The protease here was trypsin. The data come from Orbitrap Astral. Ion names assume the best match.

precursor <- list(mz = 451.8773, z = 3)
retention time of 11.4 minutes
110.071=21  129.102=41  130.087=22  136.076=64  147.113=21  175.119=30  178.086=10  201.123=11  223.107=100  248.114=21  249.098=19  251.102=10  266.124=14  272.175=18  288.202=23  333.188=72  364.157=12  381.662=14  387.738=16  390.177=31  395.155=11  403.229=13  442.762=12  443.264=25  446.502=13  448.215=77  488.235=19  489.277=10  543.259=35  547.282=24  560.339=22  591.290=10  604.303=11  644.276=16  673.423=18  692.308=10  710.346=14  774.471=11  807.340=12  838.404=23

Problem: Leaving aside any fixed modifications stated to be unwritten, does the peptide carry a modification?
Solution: No.

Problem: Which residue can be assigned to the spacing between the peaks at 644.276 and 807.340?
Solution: The separation is 163.064, consistent with tyrosine (Y) at residue mass 163.063.

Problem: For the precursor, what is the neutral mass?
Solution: The m/z less the proton mass (1.00728), all multiplied by 3, is 1352.610 Da.

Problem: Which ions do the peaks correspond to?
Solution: 175.119 y1 +R, 333.188 y3 +GT, 448.215 y4 +D, 547.282 y5 +V, 710.346 y6 +Y, 838.404 y7 +Q, 488.235 y8++ +H, 251.102 b2 +SY, 644.276 b5 +QHQ, 807.340 b6 +Y, 543.259 y9-H2O++, 223.107 a2, 266.124 int(QH), 110.071 immonium H, 136.076 immonium Y

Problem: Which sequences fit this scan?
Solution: SYQHQYVDGTR
Estimated confidence: 0.99